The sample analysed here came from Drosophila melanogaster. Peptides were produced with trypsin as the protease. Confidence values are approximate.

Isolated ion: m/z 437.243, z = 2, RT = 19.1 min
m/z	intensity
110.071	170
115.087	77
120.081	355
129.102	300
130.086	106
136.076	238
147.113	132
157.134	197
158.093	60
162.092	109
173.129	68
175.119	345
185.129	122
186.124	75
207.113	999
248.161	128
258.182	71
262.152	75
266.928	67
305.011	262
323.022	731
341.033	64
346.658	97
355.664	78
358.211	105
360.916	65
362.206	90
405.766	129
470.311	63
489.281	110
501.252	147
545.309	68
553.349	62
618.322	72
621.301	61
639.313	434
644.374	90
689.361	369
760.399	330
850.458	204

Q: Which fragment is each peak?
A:
  175.12 y1 +R
  262.15 y2 +S
  489.28 y4 +NL
  618.32 y5 +E
  689.36 y6 +A
  760.40 y7 +A
  185.13 b2 +IA
  158.09 y1-17
  358.21 y3-17
  157.13 a2

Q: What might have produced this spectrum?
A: IAAENLSR
Estimated probability: 99%

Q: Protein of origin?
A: Rho GTPase-activating protein 92B (RhoGAP92B, Q9VDS5), residues 10 to 17.

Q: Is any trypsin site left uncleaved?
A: There are none.

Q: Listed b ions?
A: b2.